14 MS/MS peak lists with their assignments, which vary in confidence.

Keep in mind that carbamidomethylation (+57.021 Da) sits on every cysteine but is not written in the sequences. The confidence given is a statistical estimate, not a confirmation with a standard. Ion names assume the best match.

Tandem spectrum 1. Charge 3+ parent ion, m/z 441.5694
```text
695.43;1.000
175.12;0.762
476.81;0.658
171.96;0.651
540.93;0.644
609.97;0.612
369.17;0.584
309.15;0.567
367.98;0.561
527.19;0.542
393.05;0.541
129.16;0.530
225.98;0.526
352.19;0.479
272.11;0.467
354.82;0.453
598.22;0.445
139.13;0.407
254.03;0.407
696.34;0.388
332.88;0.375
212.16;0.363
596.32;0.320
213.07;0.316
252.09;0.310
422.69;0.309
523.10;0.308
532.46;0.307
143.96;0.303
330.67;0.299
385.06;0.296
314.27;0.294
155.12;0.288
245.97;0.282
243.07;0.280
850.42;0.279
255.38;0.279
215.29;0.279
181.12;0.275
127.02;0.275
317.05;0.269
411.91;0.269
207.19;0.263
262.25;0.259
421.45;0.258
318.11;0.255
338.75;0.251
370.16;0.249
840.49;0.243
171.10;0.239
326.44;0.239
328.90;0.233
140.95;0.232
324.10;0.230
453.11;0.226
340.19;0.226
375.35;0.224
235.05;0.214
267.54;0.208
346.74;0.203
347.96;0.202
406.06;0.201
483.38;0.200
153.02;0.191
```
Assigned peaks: {"175.12": "y1", "272.11": "y2", "369.17": "y3", "527.19": "y5", "598.22": "y6", "695.43": "y7", "476.81": "y9++", "540.93": "y10++", "171.96": "b2", "243.07": "b3", "254.03": "y2-H2O", "453.11": "y4-NH3", "143.96": "a2", "696.34": "y7 iso1"}
Rank 1: NGAQTRPAGTPPR
Match confidence: very strong
Also possible: n/a
Formula: C54H91N21O18 | Calculated mass: 1321.6851 Da | Bond coverage: 9 of 12 | Protein's organism: Rattus norvegicus

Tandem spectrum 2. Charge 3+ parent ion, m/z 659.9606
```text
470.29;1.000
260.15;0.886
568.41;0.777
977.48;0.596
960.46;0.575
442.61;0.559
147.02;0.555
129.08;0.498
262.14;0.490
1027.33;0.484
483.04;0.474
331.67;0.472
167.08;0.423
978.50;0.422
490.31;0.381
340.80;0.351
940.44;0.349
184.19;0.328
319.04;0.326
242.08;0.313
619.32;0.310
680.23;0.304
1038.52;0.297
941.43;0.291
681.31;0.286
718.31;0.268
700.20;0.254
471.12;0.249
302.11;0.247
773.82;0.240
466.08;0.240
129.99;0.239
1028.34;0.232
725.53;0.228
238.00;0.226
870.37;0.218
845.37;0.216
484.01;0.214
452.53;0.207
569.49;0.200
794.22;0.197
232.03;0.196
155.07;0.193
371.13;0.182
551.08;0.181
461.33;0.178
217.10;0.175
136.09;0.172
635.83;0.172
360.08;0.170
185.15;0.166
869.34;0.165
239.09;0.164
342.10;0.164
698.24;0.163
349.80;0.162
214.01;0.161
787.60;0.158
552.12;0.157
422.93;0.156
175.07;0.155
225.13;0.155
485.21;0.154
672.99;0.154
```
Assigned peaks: {"175.07": "y1", "869.34": "y6", "940.44": "y7", "1027.33": "y8", "725.53": "y12++", "773.82": "y13++", "262.14": "b2", "319.04": "b3", "1038.52": "b10", "672.99": "y11-H2O++", "302.11": "b3-NH3", "136.09": "imm(Y)", "1028.34": "y8 iso1"}
Rank 1: M(+15.99)NGLPSPTHSAHCSFYR
Match confidence: very strong
Also possible: n/a
Formula: C84H124N26O26S2 | Calculated mass: 1976.8622 Da | Bond coverage: 8 of 16 | Protein's organism: Rattus norvegicus

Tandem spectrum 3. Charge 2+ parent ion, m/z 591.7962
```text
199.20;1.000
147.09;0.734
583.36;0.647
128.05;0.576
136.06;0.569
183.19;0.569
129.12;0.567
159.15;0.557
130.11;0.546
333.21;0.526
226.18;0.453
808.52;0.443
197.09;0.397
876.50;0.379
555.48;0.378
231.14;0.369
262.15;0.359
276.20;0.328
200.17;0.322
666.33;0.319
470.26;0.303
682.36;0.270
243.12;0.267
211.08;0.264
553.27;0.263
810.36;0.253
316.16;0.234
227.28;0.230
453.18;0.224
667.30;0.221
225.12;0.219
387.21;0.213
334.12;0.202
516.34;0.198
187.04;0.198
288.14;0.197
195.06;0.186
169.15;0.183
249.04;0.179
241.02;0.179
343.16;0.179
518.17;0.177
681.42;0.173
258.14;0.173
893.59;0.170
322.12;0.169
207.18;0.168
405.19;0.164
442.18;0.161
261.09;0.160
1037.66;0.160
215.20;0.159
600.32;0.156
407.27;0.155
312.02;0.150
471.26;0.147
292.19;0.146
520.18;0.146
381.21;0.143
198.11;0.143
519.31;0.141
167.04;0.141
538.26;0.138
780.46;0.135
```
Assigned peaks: {"147.09": "y1", "276.20": "y2", "333.21": "y3", "681.42": "y6", "780.46": "y7", "316.16": "b3", "258.14": "y2-H2O", "516.34": "y5-H2O", "167.04": "b2-H2O", "288.14": "a3"}
Rank 1: ALMSVFSNGEK
Match confidence: moderate
Also possible: ALMSIFSNGDK (very weak)

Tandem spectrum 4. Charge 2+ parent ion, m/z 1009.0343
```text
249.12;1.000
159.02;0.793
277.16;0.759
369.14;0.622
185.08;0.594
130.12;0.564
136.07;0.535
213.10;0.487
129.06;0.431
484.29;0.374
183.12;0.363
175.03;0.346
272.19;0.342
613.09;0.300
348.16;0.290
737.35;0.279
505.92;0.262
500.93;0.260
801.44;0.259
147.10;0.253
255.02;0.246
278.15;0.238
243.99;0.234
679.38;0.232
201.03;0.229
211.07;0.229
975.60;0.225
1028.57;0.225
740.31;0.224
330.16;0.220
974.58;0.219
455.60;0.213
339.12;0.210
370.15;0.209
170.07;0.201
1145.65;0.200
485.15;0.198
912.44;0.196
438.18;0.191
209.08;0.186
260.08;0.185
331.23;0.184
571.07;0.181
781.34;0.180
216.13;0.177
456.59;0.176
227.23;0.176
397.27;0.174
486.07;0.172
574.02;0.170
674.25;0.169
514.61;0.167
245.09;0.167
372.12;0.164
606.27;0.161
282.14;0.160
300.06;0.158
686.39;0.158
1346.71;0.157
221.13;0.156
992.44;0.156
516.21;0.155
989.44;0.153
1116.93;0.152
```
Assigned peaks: {"147.10": "y1", "260.08": "y2", "989.44": "y9", "438.18": "b4", "801.44": "b7", "1028.57": "b9", "129.06": "y1-H2O", "130.12": "y1-NH3", "213.10": "b2-NH3", "912.44": "b8-NH3"}
Rank 1: KTAHSFEQVLTDITDAIK
Match confidence: strong
Also possible: n/a
Formula: C89H145N23O30 | Calculated mass: 2016.0528 Da | Bond coverage: 5 of 17

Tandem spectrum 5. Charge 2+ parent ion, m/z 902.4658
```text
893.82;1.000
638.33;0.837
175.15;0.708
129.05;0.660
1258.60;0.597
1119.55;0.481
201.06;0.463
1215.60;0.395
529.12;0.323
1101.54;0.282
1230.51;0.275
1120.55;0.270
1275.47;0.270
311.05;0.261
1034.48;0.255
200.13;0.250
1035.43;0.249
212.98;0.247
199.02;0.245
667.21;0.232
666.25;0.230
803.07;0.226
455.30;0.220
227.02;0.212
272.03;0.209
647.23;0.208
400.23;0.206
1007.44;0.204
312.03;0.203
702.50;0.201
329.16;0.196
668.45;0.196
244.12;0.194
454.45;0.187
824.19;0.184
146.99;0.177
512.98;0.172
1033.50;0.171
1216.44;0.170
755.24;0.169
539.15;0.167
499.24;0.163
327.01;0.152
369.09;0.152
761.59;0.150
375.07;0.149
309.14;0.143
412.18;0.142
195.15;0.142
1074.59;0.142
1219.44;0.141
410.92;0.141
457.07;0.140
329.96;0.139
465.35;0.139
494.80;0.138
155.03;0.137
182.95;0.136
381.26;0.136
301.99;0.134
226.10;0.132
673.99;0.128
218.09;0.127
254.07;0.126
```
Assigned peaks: {"175.15": "y1", "1275.47": "y10", "638.33": "y10++", "803.07": "y13++", "200.13": "b2", "329.16": "b3", "400.23": "b4", "529.12": "b5", "755.24": "b7", "1258.60": "y10-NH3", "182.95": "b2-NH3", "311.05": "b3-H2O", "893.82": "parent-H2O++"}
Rank 1: KAEAEPEVEVEVYRR
Match confidence: strong
Also possible: n/a
Formula: C78H126N22O27 | Calculated mass: 1802.9163 Da | Bond coverage: 6 of 14

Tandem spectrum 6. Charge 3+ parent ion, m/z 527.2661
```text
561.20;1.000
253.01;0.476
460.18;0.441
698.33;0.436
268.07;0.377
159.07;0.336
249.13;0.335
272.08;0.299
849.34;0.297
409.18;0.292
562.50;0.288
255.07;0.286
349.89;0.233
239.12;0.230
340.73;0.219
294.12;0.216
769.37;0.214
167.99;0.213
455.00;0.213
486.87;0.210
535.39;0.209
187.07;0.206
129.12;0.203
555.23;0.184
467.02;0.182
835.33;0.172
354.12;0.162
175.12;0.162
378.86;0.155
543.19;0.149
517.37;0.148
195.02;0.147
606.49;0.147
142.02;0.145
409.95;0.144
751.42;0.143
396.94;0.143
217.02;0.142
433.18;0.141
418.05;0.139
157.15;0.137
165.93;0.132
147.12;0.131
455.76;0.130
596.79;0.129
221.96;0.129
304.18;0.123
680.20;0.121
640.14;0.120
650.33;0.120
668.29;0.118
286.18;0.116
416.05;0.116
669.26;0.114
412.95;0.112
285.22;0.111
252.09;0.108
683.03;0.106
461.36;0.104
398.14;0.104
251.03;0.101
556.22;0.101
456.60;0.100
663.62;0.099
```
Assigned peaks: {"175.12": "y1", "272.08": "y2", "460.18": "y4", "561.20": "y5", "698.33": "y6", "769.37": "b7", "255.07": "y2-NH3", "543.19": "y5-H2O", "187.07": "a2 or y3++", "461.36": "y4 iso1"}
Rank 1: LTHDTSNIHTSTPR
Match confidence: very strong
Also possible: n/a
Formula: C65H106N22O24 | Calculated mass: 1578.7750 Da | Bond coverage: 6 of 13 | Protein's organism: Rattus norvegicus

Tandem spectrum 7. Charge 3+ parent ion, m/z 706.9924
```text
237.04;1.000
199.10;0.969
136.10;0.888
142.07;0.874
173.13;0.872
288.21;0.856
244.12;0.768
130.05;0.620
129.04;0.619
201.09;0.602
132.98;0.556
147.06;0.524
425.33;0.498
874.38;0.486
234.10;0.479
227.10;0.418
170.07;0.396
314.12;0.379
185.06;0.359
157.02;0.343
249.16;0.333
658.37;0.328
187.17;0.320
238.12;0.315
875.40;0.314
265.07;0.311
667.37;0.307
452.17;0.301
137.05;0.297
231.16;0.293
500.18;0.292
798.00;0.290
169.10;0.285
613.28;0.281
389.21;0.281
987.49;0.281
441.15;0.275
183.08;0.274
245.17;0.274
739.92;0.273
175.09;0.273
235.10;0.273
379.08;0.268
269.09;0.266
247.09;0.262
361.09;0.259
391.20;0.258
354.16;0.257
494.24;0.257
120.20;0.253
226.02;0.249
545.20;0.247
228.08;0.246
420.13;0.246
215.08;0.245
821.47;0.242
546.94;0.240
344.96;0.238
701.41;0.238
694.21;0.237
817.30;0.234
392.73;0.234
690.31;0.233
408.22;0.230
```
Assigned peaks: {"175.09": "y1", "361.09": "y3", "201.09": "b2", "288.21": "b3", "344.96": "b4", "545.20": "b13++", "157.02": "y1-H2O", "183.08": "b2-H2O", "173.13": "a2"}
Rank 1: AESGGSSGSGQSPERPSSLADR
Match confidence: weak
Also possible: n/a

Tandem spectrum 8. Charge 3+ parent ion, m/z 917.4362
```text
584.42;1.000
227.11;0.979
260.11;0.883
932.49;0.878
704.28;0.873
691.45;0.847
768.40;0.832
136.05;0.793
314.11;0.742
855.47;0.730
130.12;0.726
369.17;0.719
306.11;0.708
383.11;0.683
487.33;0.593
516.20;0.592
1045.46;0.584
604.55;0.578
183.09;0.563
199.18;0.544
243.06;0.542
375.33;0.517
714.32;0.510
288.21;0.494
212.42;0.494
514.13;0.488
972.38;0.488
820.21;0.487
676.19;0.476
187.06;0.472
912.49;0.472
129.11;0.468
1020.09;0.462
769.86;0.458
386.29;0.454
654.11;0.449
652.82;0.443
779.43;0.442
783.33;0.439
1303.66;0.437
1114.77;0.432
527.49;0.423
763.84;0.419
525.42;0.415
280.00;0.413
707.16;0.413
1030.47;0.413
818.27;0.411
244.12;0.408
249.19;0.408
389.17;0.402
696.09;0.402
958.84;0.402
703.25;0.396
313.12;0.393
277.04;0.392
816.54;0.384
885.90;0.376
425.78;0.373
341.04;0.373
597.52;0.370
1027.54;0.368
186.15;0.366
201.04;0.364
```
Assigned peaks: {"487.33": "y5", "584.42": "y6", "768.40": "y8", "855.47": "y9", "912.49": "y10", "1027.54": "y11", "932.49": "b9", "783.33": "b15++", "129.11": "y1-H2O", "714.32": "b7-H2O", "260.11": "b2 or y2"}
Rank 1: MQSNSSPSISPNTSFASDGSPSPLGGLK
Match confidence: strong
Also possible: n/a
Formula: C115H184N32O44S | Calculated mass: 2749.2865 Da | Bond coverage: 8 of 27

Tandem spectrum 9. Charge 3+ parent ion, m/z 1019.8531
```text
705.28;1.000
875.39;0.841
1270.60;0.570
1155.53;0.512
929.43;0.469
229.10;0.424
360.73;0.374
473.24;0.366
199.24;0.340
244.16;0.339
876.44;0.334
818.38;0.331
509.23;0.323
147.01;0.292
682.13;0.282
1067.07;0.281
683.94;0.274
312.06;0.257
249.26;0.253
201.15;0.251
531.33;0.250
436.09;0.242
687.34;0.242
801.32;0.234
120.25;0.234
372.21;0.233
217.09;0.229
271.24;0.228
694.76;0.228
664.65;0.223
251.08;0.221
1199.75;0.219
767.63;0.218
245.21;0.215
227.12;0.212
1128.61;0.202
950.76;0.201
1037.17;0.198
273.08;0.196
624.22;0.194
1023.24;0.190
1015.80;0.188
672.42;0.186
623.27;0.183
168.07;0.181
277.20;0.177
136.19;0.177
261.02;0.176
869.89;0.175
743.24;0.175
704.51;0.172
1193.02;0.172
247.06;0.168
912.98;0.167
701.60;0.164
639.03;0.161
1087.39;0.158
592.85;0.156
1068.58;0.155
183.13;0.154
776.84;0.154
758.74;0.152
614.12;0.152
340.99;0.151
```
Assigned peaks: {"147.01": "y1", "509.23": "y4", "705.28": "y6", "818.38": "y7", "875.39": "y8", "743.24": "b7", "372.21": "b7++", "929.43": "b9", "1155.53": "b11", "1270.60": "b12", "217.09": "y2-NH3", "801.32": "y7-NH3", "876.44": "y8 iso1"}
Rank 1: DSVLGDRGEIIDPFVEVEVIGLPVDCSK
Match confidence: strong
Also possible: n/a
Formula: C134H217N33O46S | Calculated mass: 3056.5376 Da | Bond coverage: 9 of 27 | Protein's organism: Rattus norvegicus

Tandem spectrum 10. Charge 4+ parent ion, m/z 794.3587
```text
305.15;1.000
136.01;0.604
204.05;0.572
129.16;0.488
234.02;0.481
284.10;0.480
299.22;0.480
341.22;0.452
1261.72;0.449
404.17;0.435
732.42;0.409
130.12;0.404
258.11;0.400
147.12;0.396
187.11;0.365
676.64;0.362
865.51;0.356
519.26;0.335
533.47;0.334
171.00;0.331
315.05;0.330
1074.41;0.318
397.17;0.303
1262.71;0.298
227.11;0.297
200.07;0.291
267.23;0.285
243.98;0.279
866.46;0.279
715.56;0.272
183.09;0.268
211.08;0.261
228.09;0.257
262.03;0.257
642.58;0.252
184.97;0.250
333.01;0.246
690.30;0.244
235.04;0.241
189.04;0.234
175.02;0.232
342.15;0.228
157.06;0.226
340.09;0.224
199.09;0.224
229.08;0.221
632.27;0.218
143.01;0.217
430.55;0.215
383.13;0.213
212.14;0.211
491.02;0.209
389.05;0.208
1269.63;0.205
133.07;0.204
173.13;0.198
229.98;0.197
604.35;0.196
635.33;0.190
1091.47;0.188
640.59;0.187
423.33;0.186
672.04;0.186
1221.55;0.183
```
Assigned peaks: {"147.12": "y1", "204.05": "y2", "305.15": "y3", "404.17": "y4", "533.47": "y5", "267.23": "y5++", "604.35": "y6", "732.42": "y7", "1091.47": "y10", "262.03": "b2", "333.01": "b3", "519.26": "b5", "632.27": "b6", "676.64": "b12++", "129.16": "y1-H2O", "243.98": "b2-H2O", "315.05": "b3-H2O", "133.07": "a1", "234.02": "a2"}
Rank 1: CTAGEILSHPWVSDDASQENNMQAEVTGK
Match confidence: strong
Also possible: n/a
Formula: C131H204N38O50S2 | Calculated mass: 3173.4030 Da | Bond coverage: 13 of 28

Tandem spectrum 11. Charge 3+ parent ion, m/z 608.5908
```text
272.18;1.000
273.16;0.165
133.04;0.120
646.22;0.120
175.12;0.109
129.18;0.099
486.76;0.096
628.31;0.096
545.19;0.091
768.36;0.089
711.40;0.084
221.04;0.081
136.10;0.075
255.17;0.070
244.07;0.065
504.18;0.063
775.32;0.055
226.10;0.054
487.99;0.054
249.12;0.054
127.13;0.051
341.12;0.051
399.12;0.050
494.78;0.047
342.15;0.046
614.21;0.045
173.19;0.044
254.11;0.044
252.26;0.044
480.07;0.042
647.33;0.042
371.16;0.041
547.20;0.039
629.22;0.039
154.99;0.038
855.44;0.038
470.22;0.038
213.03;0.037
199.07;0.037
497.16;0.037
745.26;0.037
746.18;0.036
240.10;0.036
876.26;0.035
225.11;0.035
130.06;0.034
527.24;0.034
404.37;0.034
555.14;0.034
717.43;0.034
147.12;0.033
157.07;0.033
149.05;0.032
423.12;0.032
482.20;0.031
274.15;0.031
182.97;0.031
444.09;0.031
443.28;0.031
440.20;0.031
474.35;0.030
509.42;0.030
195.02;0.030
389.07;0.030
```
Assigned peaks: {"175.12": "y1", "272.18": "y2", "775.32": "y7", "545.19": "b5", "646.22": "b6", "745.26": "b7", "157.07": "y1-H2O", "254.11": "y2-H2O", "255.17": "y2-NH3", "240.10": "b2-H2O", "628.31": "b6-H2O", "647.33": "b6 iso1"}
Rank 1: KEDGDTVCSGPGM(+15.99)SDPR
Match confidence: very strong
Also possible: n/a
Formula: C70H114N22O31S2 | Calculated mass: 1822.7462 Da | Bond coverage: 6 of 16 | Protein's organism: Rattus norvegicus

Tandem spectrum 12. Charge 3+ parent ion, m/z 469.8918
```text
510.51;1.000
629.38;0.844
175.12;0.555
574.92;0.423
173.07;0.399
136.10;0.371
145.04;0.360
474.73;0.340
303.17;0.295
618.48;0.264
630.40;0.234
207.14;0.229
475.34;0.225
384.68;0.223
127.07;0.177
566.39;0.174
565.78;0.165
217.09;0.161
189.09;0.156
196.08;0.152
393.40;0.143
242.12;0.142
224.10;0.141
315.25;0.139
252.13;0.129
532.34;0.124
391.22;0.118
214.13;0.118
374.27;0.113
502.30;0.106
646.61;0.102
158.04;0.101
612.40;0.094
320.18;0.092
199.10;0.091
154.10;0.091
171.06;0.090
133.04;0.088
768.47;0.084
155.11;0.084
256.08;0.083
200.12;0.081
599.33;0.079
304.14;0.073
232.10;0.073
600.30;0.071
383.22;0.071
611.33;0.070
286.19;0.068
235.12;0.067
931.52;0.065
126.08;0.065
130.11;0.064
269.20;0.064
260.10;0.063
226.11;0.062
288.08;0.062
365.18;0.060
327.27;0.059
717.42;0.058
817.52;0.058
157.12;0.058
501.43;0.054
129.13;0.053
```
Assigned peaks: {"175.12": "y1", "303.17": "y2", "374.27": "y3", "475.34": "y4", "532.34": "y5", "629.38": "y6", "315.25": "y6++", "393.40": "y7++", "474.73": "y8++", "510.51": "y9++", "574.92": "y10++", "618.48": "y11++", "173.07": "b2", "260.10": "b3", "157.12": "y1-H2O", "286.19": "y2-NH3", "611.33": "y6-H2O", "768.47": "y7-NH3", "931.52": "y8-NH3", "501.43": "y9-H2O++", "565.78": "y10-H2O++", "242.12": "b3-H2O", "145.04": "a2", "232.10": "a3", "136.10": "imm(Y)", "630.40": "y6 iso1"}
Rank 1: DGSEAYRPGTAQR
Match confidence: very strong
Also possible: n/a
Formula: C57H90N20O22 | Calculated mass: 1406.6539 Da | Bond coverage: 11 of 12 | Protein's organism: Rattus norvegicus

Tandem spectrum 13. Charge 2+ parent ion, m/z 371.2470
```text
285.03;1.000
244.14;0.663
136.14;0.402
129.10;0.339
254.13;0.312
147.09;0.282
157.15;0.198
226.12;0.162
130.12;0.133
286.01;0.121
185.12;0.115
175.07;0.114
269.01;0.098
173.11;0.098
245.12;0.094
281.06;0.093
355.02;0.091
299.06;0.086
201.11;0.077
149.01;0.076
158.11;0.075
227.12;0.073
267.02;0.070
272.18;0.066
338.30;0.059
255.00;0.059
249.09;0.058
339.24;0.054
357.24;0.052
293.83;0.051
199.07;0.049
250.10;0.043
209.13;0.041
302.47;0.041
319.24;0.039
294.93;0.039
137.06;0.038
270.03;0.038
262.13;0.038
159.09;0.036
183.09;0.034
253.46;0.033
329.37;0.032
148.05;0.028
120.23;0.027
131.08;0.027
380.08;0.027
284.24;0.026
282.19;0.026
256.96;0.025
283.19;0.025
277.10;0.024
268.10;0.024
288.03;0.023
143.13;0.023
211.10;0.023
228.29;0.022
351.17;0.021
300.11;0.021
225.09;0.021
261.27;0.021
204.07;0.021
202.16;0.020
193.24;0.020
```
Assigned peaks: {"147.09": "y1", "185.12": "b2", "272.18": "b3", "129.10": "y1-H2O", "226.12": "y2-H2O", "254.13": "b3-H2O", "157.15": "a2", "244.14": "y2 or a3"}
Rank 1: IASLIPK
Match confidence: strong
Also possible: n/a
Formula: C35H64N8O9 | Calculated mass: 740.4796 Da | Bond coverage: 3 of 6 | Protein's organism: Rattus norvegicus

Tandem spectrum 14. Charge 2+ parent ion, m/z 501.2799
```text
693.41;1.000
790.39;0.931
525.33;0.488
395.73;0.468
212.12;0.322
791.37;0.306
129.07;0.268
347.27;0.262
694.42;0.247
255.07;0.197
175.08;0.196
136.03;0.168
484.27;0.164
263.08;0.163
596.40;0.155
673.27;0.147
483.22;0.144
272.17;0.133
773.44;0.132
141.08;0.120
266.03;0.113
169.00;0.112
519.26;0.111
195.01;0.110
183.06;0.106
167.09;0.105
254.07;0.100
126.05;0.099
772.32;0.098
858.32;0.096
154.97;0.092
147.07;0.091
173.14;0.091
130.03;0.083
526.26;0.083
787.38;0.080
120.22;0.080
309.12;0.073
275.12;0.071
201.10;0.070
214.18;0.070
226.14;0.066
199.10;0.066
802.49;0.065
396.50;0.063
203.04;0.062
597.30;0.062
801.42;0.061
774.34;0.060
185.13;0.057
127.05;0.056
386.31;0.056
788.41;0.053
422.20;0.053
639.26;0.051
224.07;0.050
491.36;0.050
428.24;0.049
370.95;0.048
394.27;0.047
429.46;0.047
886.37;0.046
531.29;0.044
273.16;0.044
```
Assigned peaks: {"175.08": "y1", "272.17": "y2", "428.24": "y4", "525.33": "y5", "263.08": "y5++", "596.40": "y6", "693.41": "y7", "347.27": "y7++", "790.39": "y8", "395.73": "y8++", "212.12": "b3", "309.12": "b4", "773.44": "y8-NH3", "526.26": "y5 iso1", "597.30": "y6 iso1", "694.42": "y7 iso1", "774.34": "y8-NH3 iso1", "791.37": "y8 iso1"}
Rank 1: GGPPPAPGVPR
Match confidence: very strong
Also possible: n/a
Formula: C45H72N14O12 | Calculated mass: 1000.5454 Da | Bond coverage: 7 of 10 | Protein's organism: Rattus norvegicus

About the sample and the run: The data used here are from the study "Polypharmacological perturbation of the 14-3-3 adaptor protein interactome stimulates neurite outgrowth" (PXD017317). Biological source: Rattus norvegicus. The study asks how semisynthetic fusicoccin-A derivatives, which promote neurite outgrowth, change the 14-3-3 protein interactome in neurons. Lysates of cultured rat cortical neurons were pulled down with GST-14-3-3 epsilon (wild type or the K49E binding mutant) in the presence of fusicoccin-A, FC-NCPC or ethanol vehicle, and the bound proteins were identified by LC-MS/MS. Proteolysis was carried out with trypsin. Run on Orbitrap Fusion. Fragment m/z values are accurate only to about 0.5.